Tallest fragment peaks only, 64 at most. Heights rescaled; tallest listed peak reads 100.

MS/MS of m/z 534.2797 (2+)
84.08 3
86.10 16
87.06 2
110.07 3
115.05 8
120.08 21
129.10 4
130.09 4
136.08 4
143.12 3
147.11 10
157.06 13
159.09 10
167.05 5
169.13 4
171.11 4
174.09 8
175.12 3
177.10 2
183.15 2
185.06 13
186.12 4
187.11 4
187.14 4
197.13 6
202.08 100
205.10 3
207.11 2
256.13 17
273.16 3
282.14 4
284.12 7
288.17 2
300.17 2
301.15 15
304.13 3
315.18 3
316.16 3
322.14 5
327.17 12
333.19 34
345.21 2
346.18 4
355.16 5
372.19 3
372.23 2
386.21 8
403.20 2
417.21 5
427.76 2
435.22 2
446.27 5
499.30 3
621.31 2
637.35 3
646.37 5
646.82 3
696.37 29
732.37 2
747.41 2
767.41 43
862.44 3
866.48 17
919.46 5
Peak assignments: 147.11 is y1 | 333.19 is y2 | 446.27 is y3 | 696.37 is y5 | 767.41 is y6 | 866.48 is y7 | 202.08 is b2 | 301.15 is b3 | 372.19 is b4 | 129.10 is y1-18 | 130.09 is y1-17 | 315.18 is y2-18 | 316.16 is y2-17 | 185.06 is b2-17 | 284.12 is b3-17 | 355.16 is b4-17 | 174.09 is a2 | 273.16 is a3 | 143.12 is int(VA-28) | 171.11 is int(VA) | 300.17 is int(IW) | 304.13 is int(AYS-18) | 322.14 is int(AYS) | 435.22 is int(AYSI) | 84.08 is imm. K-17 | 86.10 is imm. L/I | 87.06 is imm. N | 136.08 is imm. Y | 159.09 is imm. W
Leading candidate: SNVAYSIWK
Posterior probability: 0.99
PTMs: none | Chemical formula: C50H74N12O14 | Calculated monoisotopic mass: 1066.5447 Da | Precursor mass error: +0.1 ppm | Share of listed intensity explained: 67% | Cleavages seen: 6 of 8 | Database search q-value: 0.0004 | Observed mass: 1066.545 Da | Order not fixed by the main ion series: S1-N2, Y5-S6

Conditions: The sample originates from Methylocystis hydrogenophila. Sample conditions: strain: SC2; material: cells. Protease for the digest: trypsin. Spectra from Q Exactive.